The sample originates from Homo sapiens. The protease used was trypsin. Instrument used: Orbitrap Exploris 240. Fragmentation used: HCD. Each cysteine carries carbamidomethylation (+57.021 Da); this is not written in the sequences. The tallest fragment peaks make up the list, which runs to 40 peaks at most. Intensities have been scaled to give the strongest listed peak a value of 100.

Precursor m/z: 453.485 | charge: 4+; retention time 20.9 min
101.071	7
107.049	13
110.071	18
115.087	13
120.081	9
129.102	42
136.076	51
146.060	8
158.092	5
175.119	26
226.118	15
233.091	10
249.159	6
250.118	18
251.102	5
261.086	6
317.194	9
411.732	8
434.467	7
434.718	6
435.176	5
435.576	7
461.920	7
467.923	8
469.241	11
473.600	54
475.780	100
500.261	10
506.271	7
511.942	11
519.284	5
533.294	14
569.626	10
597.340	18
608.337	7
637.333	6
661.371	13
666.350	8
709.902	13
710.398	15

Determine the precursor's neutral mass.
1809.911 Da, i.e. (m/z − 1.00728) × 4.

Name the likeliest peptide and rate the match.
1. NYDPQKDKRFSGTVR | 0.99

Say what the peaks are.
ion	m/z
y8(2+)	475.780
y12(3+)	473.600
Y immonium	136.076
y1	175.119
y10(2+)	597.340
a2	250.118
int(PQ)	226.118
y12(2+) iso1	710.398
y9(2+)	533.294
y12(2+)	709.902
y11(2+)	661.371
y13(3+)	511.942
int(DPQK)	469.241
F immonium	120.081
y7(2+)	411.732
y6	666.350
Q immonium	101.071
b2-NH3	261.086
y1-NH3	158.092
y5	519.284

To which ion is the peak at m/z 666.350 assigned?
You are looking at y6 at m/z 666.350, which corresponds to the last 6 residues (FSGTVR), charge 1+.

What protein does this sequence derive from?
Large ribosomal subunit protein uL1 (RPL10A, P62906), residues 40 to 54.

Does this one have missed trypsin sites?
Uncut after K6, K8 and R9; total 3.